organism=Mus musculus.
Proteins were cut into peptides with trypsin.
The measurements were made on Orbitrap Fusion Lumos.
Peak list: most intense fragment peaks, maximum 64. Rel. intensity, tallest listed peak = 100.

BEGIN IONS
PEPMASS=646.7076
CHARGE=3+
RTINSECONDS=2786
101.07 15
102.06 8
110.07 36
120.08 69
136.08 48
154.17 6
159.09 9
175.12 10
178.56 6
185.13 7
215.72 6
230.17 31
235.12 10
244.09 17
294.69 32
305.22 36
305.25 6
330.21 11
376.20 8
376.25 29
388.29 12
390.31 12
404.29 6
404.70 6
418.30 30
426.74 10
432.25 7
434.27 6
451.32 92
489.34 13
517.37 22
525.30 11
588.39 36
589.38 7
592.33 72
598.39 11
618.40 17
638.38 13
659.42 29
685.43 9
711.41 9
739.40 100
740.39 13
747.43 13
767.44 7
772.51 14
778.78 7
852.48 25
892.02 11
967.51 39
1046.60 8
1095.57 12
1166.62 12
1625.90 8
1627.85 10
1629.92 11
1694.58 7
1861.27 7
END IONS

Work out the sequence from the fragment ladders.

Precursor (3+) at m/z 646.7076: neutral mass 1937.101 Da.

y-ion series, C-terminus onward, starting at 19.018 (water plus a proton):
y1 451.32: +432.30 = K(+304.21)
y2 588.39: +137.07 = H
y3 659.42: +71.03 = A
y4 772.51: +113.09 = L/I
Gap from the last y ion to MH+: 1165.60 = an open gap

Take a proton (1.007) as the start and read the b series from the N-terminus:
b1 376.25: +375.24 = A with the terminal +304.21
b3 592.33: +216.08 = a mass that would fit D + T, or E + S
b4 739.40: +147.07 = F
b5 852.48: +113.08 = L/I
b6 967.51: +115.03 = D
b7 1095.57: +128.06 = Q

Given the precursor mass, the b ion at 1095.57 and the y ion at 772.51 break bonds that are 71.04 apart: A

Reading, N- to C-terminus: [TMTpro]-A[gap 216.08]FLDQALAHK[TMTpro] (unresolved stretches are given as masses). I and L are not distinguished.

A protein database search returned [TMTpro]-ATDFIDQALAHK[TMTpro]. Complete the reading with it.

216.08: TD, 216.075 by calculation
The whole peptide comes to 1937.087 Da, against 1937.101 measured.

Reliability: very strong
Ion assignments:
ion	m/z
y_1	451.32
y_2	588.39
y_2^2	294.69
y_3	659.42
y_3^2	330.21
y_4	772.51
b_1	376.25
b_3	592.33
b_4	739.40
b_5	852.48
b_6	967.51
b_7	1095.57
int AL	185.13
int DQ	244.09
imm(Q)	101.07
imm(H)	110.07
imm(F)	120.08
whole tag	305.22